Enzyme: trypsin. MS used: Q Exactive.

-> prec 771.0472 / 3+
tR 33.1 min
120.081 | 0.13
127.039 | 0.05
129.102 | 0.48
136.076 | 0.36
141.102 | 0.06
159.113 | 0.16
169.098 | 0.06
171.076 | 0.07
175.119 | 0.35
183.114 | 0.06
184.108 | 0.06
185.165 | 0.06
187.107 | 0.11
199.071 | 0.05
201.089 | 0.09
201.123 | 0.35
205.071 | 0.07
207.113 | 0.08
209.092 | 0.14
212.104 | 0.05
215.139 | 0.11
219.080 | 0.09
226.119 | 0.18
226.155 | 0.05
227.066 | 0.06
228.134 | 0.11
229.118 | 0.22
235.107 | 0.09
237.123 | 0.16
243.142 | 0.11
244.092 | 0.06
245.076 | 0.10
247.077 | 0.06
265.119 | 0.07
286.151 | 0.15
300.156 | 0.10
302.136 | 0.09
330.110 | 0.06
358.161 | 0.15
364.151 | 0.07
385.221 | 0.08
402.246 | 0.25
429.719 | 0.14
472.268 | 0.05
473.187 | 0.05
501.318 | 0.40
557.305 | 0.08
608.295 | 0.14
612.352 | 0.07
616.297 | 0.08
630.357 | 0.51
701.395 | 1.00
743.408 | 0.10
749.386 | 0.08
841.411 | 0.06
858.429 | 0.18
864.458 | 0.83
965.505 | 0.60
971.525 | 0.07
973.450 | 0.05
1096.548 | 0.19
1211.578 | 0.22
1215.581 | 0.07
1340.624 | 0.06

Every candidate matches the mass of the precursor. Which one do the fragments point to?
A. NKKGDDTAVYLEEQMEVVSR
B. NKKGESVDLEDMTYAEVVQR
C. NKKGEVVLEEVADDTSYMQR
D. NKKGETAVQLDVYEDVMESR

Option B. Number of matched b and y ions: 2 for A, 18 for B, 3 for C and 3 for D.

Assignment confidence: 0.98
Matched peaks: {"imm. Y": 136.076, "SV-CO internal": 159.113, "SV-H2O internal": 169.098, "y1": 175.119, "SV internal": 187.107, "DL-CO internal": 201.123, "YA-CO internal": 207.113, "DM-CO internal": 219.080, "b2-NH3": 226.119, "ED-H2O internal": 227.066, "VQ internal": 228.134, "DL internal": 229.118, "YA internal": 235.107, "TY-CO internal": 237.123, "b2": 243.142, "ED internal": 245.076, "DM internal": 247.077, "TY internal": 265.119, "y2-NH3": 286.151, "AEV internal": 300.156, "SVD internal": 302.136, "DLE internal": 358.161, "YAE internal": 364.151, "y3-NH3": 385.221, "y3": 402.246, "b8++": 429.719, "DLED internal": 473.187, "y4": 501.318, "b5": 557.305, "b11++": 608.295, "y5-H2O": 612.352, "y5": 630.357, "y6": 701.395, "b7": 743.408, "b8-NH3": 841.411, "b8": 858.429, "y7": 864.458, "y8": 965.505, "b9": 971.525, "y9": 1096.548, "y10": 1211.578, "b11": 1215.581, "y11": 1340.624}